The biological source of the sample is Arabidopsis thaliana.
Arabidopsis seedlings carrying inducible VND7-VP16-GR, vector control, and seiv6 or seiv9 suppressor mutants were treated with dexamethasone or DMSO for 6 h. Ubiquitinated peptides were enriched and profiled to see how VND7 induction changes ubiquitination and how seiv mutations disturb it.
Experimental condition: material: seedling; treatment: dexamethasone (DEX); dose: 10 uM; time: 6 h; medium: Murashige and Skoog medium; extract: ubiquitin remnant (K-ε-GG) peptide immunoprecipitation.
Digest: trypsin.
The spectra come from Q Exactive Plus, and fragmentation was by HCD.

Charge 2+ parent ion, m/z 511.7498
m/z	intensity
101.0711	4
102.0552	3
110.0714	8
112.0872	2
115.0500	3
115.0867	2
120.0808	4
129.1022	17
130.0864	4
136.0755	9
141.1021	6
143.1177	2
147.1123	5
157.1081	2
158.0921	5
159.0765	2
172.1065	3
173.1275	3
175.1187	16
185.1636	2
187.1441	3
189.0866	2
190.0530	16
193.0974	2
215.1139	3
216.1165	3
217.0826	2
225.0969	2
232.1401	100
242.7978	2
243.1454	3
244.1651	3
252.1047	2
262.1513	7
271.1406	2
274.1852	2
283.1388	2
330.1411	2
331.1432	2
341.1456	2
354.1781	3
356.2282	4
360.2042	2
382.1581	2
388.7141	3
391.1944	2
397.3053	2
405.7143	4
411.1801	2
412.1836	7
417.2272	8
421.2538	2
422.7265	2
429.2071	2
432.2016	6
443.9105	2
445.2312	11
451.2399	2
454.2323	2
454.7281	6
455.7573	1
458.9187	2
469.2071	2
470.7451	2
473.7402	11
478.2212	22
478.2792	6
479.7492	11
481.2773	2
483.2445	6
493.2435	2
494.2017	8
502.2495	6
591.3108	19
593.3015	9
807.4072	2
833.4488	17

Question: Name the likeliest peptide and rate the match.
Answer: (ac)-M(ox)K(gg)LSESR (high)

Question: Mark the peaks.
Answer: imm. E 102.0552; imm. R-17 112.0872; y1-18 157.1081; y1-17 158.0921; y1 175.1187; b1 190.0530; y2 262.1513; y3 391.1944; y6^2 417.2272; y4 478.2212; prec-64^2 479.7492; b3-64 481.2773; y5 591.3108; y6 833.4488

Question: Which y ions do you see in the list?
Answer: y1, y2, y3, y4, y5 and y6.

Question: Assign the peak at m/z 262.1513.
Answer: The peak at m/z 262.1513 comes from y2, that is, the last 2 residues (SR), charge 1+.

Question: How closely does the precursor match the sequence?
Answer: m/z (calc) = 511.7504; error = -1.2 ppm.

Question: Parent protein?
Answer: Uncharacterized protein At1g63310 (At1g63310, Q9C8T5), residues 1 to 7.